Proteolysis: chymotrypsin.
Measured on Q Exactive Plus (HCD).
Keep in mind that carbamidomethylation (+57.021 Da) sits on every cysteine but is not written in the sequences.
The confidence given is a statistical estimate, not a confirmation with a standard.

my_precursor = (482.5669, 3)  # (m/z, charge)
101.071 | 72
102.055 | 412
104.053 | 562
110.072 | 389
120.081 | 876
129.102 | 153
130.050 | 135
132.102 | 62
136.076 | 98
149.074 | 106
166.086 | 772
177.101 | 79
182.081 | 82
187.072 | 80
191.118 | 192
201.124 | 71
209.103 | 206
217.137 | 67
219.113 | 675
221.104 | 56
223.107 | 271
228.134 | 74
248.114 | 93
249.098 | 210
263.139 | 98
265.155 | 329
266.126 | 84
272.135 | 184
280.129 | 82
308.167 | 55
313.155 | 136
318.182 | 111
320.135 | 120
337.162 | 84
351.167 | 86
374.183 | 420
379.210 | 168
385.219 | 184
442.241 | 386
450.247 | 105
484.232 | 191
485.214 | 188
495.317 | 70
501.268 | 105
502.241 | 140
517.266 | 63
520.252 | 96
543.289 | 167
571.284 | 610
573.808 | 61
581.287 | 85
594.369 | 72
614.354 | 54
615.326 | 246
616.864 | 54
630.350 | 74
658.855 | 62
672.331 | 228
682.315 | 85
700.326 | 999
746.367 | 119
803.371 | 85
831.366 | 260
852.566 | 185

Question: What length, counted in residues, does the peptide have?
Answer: The peptide is 12 residues long.

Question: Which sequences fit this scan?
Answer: RDIGEEMLQHAF
Match probability: 99%
Runners-up: none found

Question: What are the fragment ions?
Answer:
b6	700.326
immonium F	120.081
y1	166.086
y2-H2O	219.113
b5	571.284
immonium M	104.053
y3	374.183
immonium E	102.055
immonium H	110.072
b4	442.241
b7	831.366
y5	615.326
a6	672.331
HA internal	209.103
y4-H2O	484.232
y4-NH3	485.214
b2	272.135
b3	385.219
LQH internal	379.210
a5	543.289
y4	502.241
y6	746.367
LQHA internal	450.247
a7	803.371
b6-H2O	682.315
QH internal	266.126
QHA internal	337.162
GE internal	187.072
immonium Q	101.071
y5 2+	308.167